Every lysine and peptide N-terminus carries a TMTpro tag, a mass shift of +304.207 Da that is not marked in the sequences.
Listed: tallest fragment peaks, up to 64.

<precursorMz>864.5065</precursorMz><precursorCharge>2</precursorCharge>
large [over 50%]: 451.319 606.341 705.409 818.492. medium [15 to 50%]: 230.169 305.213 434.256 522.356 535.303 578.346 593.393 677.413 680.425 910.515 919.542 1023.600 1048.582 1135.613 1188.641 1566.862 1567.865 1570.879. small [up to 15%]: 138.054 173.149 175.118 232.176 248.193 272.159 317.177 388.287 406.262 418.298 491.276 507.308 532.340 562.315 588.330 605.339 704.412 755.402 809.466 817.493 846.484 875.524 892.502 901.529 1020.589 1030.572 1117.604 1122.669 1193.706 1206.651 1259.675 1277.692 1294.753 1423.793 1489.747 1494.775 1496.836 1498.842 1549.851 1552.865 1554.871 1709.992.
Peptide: ETAVLTESAAK
ID confidence: 99%
Mods: only the fixed ones
Calculated mass: 1726.9962 Da
Explained intensity: 78%
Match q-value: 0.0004
Protein: Pre-B-cell leukemia transcription factor-interacting protein 1 (Pbxip1, Q3TVI8)
Species: Mus musculus
Neutral mass: 1726.998 Da
Annotated peaks:
272.159: internal-TAV
305.213: tag ion
406.262: a1
434.256: b1
451.319: y1
507.308: a2
522.356: y2
535.303: b2
578.346: a3
588.330: b3-H2O
593.393: y3
606.341: b3
677.413: a4
680.425: y4
705.409: b4
809.466: y5
818.492: b5
892.502: y6-H2O
901.529: b6-H2O
910.515: y6
919.542: b6
1020.589: a7
1023.600: y7
1030.572: b7-H2O
1048.582: b7
1117.604: b8-H2O
1122.669: y8
1135.613: b8
1188.641: b9-H2O
1193.706: y9
1206.651: b9
1259.675: b10-H2O
1277.692: b10
1294.753: y10

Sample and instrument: Sampled organism(s): Mus musculus. Sample conditions: strain: C57BL/6J; genotype: wild type; mixed in run: ages 6, 15, 24 and 30 months. Proteolysis: trypsin. Acquisition was done on Orbitrap Fusion Lumos.